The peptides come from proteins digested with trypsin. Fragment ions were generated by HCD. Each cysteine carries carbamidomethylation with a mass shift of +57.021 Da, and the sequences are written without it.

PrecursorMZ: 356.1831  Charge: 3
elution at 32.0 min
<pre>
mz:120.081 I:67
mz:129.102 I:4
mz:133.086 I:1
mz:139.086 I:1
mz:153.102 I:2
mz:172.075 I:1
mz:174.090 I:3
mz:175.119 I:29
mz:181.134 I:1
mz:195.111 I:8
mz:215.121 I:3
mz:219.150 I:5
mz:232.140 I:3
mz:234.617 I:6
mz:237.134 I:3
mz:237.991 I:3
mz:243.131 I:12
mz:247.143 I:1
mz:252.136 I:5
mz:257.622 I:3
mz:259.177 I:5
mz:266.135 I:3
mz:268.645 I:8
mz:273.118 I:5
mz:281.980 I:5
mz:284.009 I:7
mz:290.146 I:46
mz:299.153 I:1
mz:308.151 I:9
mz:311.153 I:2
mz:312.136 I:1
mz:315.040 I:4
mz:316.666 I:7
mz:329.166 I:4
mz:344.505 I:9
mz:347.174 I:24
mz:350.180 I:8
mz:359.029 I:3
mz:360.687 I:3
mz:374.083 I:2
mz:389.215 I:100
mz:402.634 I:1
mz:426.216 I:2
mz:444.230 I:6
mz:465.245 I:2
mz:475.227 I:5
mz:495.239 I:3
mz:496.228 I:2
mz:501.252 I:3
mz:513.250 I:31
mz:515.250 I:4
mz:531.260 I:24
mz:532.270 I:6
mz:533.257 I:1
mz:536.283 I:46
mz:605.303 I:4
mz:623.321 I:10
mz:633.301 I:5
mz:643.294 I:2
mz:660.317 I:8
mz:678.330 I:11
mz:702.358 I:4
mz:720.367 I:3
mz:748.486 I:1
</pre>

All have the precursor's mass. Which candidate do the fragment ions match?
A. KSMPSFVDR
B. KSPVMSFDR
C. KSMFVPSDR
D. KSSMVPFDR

KSMPSFVDR, listed as A.

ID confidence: very strong, 99%
Fragment assignments: 175.119 -> y1; 290.146 -> y2; 389.215 -> y3; 195.111 -> y3^2; 536.283 -> y4; 268.645 -> y4^2; 623.321 -> y5; 720.367 -> y6; 360.687 -> y6^2; 347.174 -> b3; 174.090 -> b3^2; 444.230 -> b4; 531.260 -> b5; 266.135 -> b5^2; 678.330 -> b6; 273.118 -> y2-17; 605.303 -> y5-18; 702.358 -> y6-18; 329.166 -> b3-18; 513.250 -> b5-18; 257.622 -> b5-17^2; 660.317 -> b6-18; 350.180 -> parent-18^3; 219.150 -> int. FV-28; 247.143 -> int. FV; 120.081 -> imm F